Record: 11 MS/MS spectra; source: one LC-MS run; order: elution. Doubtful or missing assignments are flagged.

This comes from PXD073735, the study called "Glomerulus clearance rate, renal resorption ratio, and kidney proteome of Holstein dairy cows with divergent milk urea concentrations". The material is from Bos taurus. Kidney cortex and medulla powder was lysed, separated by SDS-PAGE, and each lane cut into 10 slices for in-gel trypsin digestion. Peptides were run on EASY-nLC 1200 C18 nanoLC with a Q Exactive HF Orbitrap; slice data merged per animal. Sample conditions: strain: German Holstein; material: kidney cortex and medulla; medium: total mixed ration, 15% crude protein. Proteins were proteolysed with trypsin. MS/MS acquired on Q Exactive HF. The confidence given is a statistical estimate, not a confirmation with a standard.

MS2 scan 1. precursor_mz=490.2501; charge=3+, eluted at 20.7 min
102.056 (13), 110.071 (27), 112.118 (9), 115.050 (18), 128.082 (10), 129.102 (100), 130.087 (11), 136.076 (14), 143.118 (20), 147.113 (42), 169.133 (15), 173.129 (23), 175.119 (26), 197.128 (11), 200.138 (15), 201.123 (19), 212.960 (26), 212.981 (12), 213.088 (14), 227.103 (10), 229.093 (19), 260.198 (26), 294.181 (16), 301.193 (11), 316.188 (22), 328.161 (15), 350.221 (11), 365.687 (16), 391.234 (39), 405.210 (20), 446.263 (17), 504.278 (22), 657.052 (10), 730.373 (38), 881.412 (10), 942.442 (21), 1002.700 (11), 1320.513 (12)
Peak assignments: 102.056 imm. E, 115.050 b2, 175.119 y1, 229.093 b3, 328.161 b4, 365.687 y6^2+, 405.210 y3, 504.278 y4, 730.373 y6, 942.442 y8
Top hit: GGNVAKPDPEVTER (high)
Precursor mass error: -2.2 ppm
Intensity explained: 27%
Bonds covered: 8 of 13
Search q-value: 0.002
Measured neutral mass: 1467.728 Da

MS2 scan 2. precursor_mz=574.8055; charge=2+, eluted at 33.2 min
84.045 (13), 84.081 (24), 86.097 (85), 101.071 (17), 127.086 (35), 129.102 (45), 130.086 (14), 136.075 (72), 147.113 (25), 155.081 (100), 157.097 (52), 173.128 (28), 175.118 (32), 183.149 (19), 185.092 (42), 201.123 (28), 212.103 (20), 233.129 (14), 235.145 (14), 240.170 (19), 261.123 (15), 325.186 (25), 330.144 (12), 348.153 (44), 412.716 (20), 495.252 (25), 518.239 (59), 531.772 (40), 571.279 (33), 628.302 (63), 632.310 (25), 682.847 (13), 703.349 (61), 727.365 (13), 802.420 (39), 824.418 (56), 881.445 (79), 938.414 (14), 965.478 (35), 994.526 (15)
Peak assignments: 84.045 imm. E-18, 86.097 imm. L/I, 127.086 a2, 129.102 internal VG-28, 155.081 b2, 157.097 internal VG, 175.118 y1, 240.170 a3, 325.186 b4, 412.716 y8^2+, 571.279 y5, 628.302 y6, 727.365 y7, 824.418 y8, 881.445 y9, 994.526 y10
Top hit: GPIGPVGPP[+15.9949]GER (medium); else GPIGPVGP[+15.9949]PGER (very low)
These differ only in where the modification sits.
Measured neutral mass: 1147.596 Da

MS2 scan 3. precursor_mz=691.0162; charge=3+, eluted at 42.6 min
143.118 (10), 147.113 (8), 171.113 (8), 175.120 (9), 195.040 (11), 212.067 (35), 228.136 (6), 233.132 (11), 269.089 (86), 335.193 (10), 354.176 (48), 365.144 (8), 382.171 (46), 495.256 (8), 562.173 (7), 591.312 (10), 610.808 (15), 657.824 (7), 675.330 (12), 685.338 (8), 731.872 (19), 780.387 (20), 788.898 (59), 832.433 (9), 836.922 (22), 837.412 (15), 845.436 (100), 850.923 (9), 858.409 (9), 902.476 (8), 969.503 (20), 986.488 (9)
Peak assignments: 143.118 internal GI-28, 147.113 y1, 171.113 internal GI, 195.040 b2-17, 212.067 b2, 228.136 internal LN, 269.089 b3, 335.193 y3, 354.176 a4, 365.144 b4-17, 382.171 b4, 495.256 b5, 591.312 y5, 610.808 y10^2+, 675.330 y11^2+, 685.338 p-17^3+, 731.872 y12^2+, 780.387 y13-17^2+, 788.898 y13^2+, 836.922 y14-17^2+, 845.436 y14^2+, 969.503 y8
Top hit: N[-17.0265]NGILNLENHHQIQQTSK (very low); else NN[-17.0265]GILNLENHHQIQQTSK (very low)
These differ only in where the modification sits.
Measured neutral mass: 2070.027 Da

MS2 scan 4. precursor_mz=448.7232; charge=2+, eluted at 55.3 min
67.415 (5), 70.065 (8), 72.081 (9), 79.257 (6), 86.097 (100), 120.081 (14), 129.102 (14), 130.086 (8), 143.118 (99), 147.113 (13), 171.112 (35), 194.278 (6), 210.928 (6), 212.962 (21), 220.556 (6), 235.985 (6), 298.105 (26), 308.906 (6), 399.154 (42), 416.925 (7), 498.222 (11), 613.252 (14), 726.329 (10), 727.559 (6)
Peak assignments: 72.081 imm. V, 86.097 imm. L/I, 129.102 y1-18, 130.086 y1-17, 143.118 a2, 147.113 y1, 171.112 b2, 298.105 y2, 399.154 y3, 498.222 y4, 613.252 y5, 726.329 y6
Top hit: GLLDVTC[+47.9847]K (fairly high)
Precursor mass error: -0.3 ppm
Intensity explained: 80%
Bonds covered: 6 of 7
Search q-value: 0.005
Measured neutral mass: 895.432 Da

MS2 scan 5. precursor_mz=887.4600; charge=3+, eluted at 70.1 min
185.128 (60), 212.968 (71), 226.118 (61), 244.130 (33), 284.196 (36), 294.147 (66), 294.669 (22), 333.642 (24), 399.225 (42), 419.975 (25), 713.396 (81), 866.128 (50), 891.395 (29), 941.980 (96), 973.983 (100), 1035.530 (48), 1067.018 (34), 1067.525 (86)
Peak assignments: 185.128 b2, 226.118 internal PQ, 244.130 internal DK, 284.196 b3, 294.147 y2, 333.642 y5^2+, 399.225 b4, 713.396 b6, 891.395 y7, 941.980 y16-64^2+, 973.983 y16^2+, 1067.018 y17^2+, 1067.525 y17^2+ iso1
Top hit: ALVDKWPDFQTVVIRPQEQDM[+15.9949]K as its M+1 isotope (fairly high)
Intensity explained: 78%
Bonds covered: 8 of 21
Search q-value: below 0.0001
Measured neutral mass: 2659.358 Da (M+1 peak)

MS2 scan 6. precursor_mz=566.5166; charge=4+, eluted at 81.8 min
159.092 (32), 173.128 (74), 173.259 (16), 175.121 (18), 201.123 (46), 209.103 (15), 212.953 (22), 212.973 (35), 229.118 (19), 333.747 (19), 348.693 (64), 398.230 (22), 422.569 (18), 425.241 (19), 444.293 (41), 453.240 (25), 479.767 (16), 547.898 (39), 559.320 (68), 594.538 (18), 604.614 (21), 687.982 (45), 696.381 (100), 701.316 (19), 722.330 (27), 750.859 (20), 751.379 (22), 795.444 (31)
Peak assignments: 159.092 imm. W, 173.128 a2, 175.121 y1, 201.123 b2, 348.693 y6^2+, 398.230 y7^2+, 444.293 y4, 559.320 y5, 604.614 y15^3+, 687.982 y17^3+, 696.381 y6, 750.859 y13^2+, 795.444 y7
Top hit: VTSYC[+71.0371]HETMTGWVHDVLGR as its M+1 isotope (fairly high)
Intensity explained: 64%
Bonds covered: 8 of 18
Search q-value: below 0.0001
Measured neutral mass: 2262.037 Da (M+1 peak)

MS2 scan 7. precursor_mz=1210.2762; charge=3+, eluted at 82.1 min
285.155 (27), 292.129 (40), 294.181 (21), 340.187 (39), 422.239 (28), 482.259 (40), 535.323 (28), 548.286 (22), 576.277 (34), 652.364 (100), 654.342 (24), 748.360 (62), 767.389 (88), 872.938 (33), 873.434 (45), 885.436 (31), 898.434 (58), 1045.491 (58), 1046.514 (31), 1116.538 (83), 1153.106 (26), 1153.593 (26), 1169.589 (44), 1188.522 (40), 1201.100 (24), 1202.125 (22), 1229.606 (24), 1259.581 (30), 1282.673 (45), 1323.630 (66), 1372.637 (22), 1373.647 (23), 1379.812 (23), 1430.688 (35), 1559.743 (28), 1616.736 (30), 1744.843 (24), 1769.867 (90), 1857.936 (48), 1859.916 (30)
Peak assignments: 285.155 internal QGV, 292.129 b2, 340.187 internal PLE, 422.239 internal PPGVA, 482.259 y4, 535.323 internal PPGVAL, 576.277 b5, 652.364 y6, 654.342 internal PLESNL, 767.389 y7, 872.938 b17^2+, 873.434 b17^2+ iso1, 885.436 y16^2+, 898.434 y8, 1045.491 y9, 1116.538 y10, 1229.606 y11, 1282.673 b25-18^2+, 1323.630 b12, 1430.688 y13, 1559.743 y14, 1744.843 b17, 1769.867 y16, 1857.936 b18
Top hit: YQQGVPEGVHDLPPGVALPLESNLAFMN[+0.9840]GISFTK as its M+2 isotope (fairly high)
Intensity explained: 70%
Bonds covered: 14 of 33
Measured neutral mass: 3627.807 Da (M+2 peak)

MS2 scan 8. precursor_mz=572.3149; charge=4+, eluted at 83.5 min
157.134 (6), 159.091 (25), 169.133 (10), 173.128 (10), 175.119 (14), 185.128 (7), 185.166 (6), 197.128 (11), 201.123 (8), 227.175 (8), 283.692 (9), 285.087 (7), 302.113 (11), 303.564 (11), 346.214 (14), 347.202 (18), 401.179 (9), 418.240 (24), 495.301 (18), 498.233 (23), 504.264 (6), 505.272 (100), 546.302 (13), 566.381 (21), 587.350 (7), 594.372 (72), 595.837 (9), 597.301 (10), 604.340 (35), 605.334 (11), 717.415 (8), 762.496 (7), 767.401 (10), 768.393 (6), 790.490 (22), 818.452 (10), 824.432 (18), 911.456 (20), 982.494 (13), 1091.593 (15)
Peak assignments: 157.134 internal LA-28, 159.091 imm. W, 169.133 internal VP-28, 175.119 y1, 185.128 internal LA, 197.128 internal VP, 302.113 internal WD, 346.214 b7^2+, 347.202 y3, 401.179 internal VWD, 418.240 y4, 495.301 b5, 498.233 internal PVWD, 505.272 y5, 546.302 b10^2+, 594.372 b6, 595.837 b11^2+, 597.301 internal PVWDV, 604.340 y6, 762.496 a8, 767.401 y7, 790.490 b8, 824.432 y8, 911.456 y9, 982.494 y10, 1091.593 b10
Top hit: LRGPAVPVWDVLASGYVSAATR as its M+1 isotope (high)
Intensity explained: 81%
Bonds covered: 15 of 21
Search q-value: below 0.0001
Measured neutral mass: 2285.230 Da (M+1 peak)

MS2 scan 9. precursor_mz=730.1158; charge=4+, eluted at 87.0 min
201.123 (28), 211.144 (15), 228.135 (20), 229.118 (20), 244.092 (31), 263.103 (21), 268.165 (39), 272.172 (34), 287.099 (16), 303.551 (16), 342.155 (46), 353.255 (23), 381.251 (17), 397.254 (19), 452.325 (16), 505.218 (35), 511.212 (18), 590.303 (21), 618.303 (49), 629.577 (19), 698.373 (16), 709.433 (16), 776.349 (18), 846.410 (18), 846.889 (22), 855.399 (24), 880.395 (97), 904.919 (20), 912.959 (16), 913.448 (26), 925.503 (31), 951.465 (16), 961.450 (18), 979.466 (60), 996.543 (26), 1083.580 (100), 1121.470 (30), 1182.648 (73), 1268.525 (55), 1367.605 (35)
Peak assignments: 201.123 internal LD-28, 228.135 internal NI, 229.118 internal LD, 244.092 internal DQ, 263.103 internal FD, 287.099 internal DGN, 342.155 b3, 397.254 y3, 505.218 b4, 590.303 a5, 618.303 b5, 709.433 y6, 880.395 b7, 912.959 y17^2+, 925.503 y8, 951.465 a8, 961.450 b8-18, 979.466 b8, 996.543 y9, 1083.580 y10, 1182.648 y11
Top hit: GHFYIFDVLDQDGNIVSASEIQAHLK as its M+1 isotope (low); else GHFYIFDVLDQDGN[+0.9840]IVSASEIQAHLK (very low); else GHFYIFDVLDQ[+0.9840]DGNIVSASEIQAHLK (very low)
Measured neutral mass: 2916.434 Da (M+1 peak)

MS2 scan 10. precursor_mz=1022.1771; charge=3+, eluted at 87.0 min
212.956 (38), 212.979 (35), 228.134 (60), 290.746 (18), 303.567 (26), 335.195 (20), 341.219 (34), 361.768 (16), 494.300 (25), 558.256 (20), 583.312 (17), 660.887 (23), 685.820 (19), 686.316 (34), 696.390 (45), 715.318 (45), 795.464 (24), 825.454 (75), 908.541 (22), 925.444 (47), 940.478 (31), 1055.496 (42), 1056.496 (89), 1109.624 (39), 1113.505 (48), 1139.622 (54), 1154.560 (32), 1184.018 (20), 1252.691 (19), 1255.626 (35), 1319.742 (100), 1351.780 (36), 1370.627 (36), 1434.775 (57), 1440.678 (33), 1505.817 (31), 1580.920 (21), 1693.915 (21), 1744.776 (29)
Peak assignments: 228.134 internal NL, 335.195 y3, 583.312 y5, 685.820 b11^2+, 686.316 b11^2+ iso1, 696.390 y6, 715.318 b5, 795.464 y7, 908.541 y8, 925.444 b7, 1056.496 b8, 1109.624 y10, 1113.505 b9, 1319.742 y12, 1370.627 b11, 1434.775 y13, 1505.817 y14, 1693.915 y16, 1744.776 b15
Top hit: ERWENPLMGWASTADPLSNLVLTFSTK as its M+1 isotope (high)
Intensity explained: 55%
Bonds covered: 14 of 26
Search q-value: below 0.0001
Measured neutral mass: 3063.509 Da (M+1 peak)

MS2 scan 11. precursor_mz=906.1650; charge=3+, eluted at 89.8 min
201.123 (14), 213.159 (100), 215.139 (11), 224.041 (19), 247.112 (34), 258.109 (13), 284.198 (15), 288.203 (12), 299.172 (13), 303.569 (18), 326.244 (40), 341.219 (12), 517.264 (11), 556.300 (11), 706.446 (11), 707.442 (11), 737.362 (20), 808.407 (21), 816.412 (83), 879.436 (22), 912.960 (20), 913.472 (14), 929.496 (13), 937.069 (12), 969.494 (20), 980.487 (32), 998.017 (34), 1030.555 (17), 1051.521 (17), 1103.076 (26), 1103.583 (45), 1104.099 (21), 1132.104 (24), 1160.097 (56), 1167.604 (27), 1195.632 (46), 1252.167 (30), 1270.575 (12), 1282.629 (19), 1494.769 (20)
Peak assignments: 213.159 b2, 215.139 internal TI, 284.198 internal VLA, 299.172 internal QAV, 326.244 b3, 341.219 internal VLAG, 556.300 y4, 816.412 y6, 912.960 y15^2+, 929.496 y7, 969.494 y16^2+, 998.017 y17^2+, 1030.555 y8, 1103.076 y19^2+, 1103.583 y19^2+ iso1, 1160.097 y21^2+, 1167.604 y9, 1195.632 y22^2+, 1252.167 y23^2+, 1282.629 y10, 1494.769 y12
Top hit: LVLAGGPLGIMQAVLDHTIPYLHMR as its M+1 isotope (high)
Intensity explained: 66%
Bonds covered: 14 of 24
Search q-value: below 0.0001
Measured neutral mass: 2715.473 Da (M+1 peak)